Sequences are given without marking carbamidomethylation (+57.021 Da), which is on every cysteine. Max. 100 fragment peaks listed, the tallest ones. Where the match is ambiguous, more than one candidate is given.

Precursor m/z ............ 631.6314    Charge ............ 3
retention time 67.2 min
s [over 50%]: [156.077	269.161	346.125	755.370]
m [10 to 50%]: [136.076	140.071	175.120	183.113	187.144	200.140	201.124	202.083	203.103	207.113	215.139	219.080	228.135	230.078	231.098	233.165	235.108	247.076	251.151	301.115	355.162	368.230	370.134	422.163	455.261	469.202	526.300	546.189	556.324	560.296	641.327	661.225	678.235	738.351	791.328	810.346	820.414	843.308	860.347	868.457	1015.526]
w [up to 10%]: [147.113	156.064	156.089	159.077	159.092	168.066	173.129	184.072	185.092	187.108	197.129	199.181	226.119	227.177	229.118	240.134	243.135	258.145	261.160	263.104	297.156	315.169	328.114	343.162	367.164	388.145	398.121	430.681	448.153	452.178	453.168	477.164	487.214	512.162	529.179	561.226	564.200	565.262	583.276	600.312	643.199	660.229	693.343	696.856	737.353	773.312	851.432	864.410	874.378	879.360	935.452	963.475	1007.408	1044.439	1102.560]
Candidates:
1. TEDMSNLSFLNDASVLH, probability 99%
Elemental formula: C80H125N21O30S | Precursor mass error: +5.4 ppm | Explained intensity: 67% | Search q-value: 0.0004
Fragment annotation: y1 (156.077), int(AS) (159.077), int(LS-CO) (173.129), int(LS-H2O) (183.113), int(SN-H2O) (184.072), int(SV) (187.108), int(LS) (201.124), int(SN) (202.083), a2 (203.103), int(SF-CO) (207.113), int(MS) (219.080), y4^2+ (228.135), int(ND) (230.078), b2 (231.098), int(FL-CO) (233.165), int(SF) (235.108), int(ASV-H2O) (240.134), int(DM) (247.076), y2-H2O (251.151), int(ASV) (258.145), int(FL) (261.160), y2 (269.161), int(SNL-H2O) (297.156), int(NDA) (301.115), int(SNL) (315.169), b3-H2O (328.114), int(LND) (343.162), b3 (346.125), y3 (368.230), int(NDAS) (388.145), int(DMSN) (448.153), y4 (455.261), b4 (477.164), y5 (526.300), b5-H2O (546.189), b5 (564.200), y6 (641.327), b6-H2O (660.229), b6 (678.235), y7-H2O (737.353), y7-NH3 (738.351), y7 (755.370), b7-H2O (773.312), b7 (791.328), y8-NH3 (851.432), b8-H2O (860.347), y8 (868.457), b9-H2O (1007.408), y9 (1015.526), y10 (1102.560)

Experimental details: Enzyme: trypsin. Fragmentation = HCD.